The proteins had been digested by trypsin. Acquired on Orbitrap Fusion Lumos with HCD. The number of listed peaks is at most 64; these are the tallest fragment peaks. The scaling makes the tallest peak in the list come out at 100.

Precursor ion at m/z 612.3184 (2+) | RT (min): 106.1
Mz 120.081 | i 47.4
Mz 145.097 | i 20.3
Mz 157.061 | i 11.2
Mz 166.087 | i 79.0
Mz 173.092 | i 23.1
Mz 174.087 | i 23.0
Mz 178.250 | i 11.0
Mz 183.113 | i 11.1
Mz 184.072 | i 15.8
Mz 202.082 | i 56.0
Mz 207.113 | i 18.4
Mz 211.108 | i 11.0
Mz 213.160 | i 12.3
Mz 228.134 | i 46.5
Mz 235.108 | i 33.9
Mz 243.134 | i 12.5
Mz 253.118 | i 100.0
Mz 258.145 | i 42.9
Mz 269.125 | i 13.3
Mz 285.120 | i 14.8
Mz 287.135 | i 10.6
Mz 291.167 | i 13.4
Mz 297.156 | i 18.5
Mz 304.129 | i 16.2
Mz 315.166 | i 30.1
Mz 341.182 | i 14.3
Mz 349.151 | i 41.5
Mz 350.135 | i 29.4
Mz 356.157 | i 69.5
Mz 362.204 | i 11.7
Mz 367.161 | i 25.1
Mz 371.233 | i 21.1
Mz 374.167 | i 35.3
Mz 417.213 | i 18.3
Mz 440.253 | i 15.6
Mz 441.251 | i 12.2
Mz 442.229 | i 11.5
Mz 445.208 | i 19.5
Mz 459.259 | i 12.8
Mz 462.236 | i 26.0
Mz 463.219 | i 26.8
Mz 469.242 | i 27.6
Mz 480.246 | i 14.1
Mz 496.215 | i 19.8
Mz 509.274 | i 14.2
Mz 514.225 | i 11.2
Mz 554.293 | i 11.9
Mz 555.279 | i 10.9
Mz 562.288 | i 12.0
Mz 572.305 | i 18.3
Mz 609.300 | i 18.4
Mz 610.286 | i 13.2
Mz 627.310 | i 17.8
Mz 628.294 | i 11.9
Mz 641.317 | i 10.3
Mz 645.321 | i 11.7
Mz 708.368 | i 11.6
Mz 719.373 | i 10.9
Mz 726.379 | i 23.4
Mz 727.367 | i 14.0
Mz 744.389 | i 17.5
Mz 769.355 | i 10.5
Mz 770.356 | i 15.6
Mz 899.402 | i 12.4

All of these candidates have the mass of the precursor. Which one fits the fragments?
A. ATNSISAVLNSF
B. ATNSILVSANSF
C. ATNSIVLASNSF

Chosen: A (ATNSISAVLNSF).

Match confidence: near certain, 99%
Ion assignments: 253.12 y2; 166.09 y1; 356.16 b4-H2O; 202.08 int. NS; 120.08 Imm-F; 228.13 int. LN; 258.15 int. SAV; 349.15 y3-H2O; 374.17 b4; 235.11 y2-H2O; 315.17 int. NSI; 350.14 y3-NH3; 469.24 b5-H2O; 463.22 y4-NH3; 462.24 y4-H2O; 367.16 y3; 726.38 b8-H2O; 173.09 b2; 174.09 int. NS-CO; 145.10 a2; 297.16 int. NSI-H2O; 627.31 b7-H2O; 744.39 b8; 184.07 int. NS-H2O; 480.25 y4; 727.37 b8-NH3; 269.13 b3-H2O; 213.16 int. VL; 562.29 y5-NH3; 628.29 b7-NH3; 645.32 b7; 719.37 y7-H2O; 287.14 b3